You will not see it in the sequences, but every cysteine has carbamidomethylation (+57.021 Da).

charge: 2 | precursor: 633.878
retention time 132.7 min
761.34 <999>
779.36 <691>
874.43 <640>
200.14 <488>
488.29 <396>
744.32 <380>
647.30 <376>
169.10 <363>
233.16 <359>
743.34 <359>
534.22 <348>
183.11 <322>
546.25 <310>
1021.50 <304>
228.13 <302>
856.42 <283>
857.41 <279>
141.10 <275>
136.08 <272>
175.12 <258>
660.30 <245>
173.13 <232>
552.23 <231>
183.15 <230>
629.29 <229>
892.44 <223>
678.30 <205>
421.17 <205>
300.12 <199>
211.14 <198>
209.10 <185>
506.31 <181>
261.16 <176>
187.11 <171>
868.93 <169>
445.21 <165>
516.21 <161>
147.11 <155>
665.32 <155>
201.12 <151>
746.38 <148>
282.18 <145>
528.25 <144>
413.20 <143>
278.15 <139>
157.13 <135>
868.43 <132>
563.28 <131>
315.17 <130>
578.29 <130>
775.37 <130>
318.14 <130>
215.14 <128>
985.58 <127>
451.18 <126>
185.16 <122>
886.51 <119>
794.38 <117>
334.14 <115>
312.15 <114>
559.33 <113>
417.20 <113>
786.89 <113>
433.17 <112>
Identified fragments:
m/z 141.10: a2
m/z 147.11: y1
m/z 169.10: b2
m/z 278.15: y2
m/z 282.18: b3
m/z 488.29: y4
m/z 559.33: y5
m/z 886.51: y8
m/z 985.58: y9
Rank 1: APIVDLVAPLMK
Probability: 90%
Chemical formula: C59H103N13O15S; Calculated monoisotopic mass: 1265.7417 Da; Explained intensity: 12%; Bonds covered: 7 of 11; From protein: IclR-family transcriptional regulator (Rmet_0840, Q1LQ50); Residues: 104-115; Taxon: Cupriavidus metallidurans; Measured neutral mass: 1265.741 Da

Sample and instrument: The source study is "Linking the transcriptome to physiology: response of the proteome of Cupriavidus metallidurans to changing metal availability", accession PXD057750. Sample origin: Cupriavidus metallidurans CH34. The sample: medium: Tris-buffered mineral salt medium with sodium gluconate. Digestion: trypsin. The instrument in this experiment was Orbitrap Exploris 480; ions were fragmented by HCD.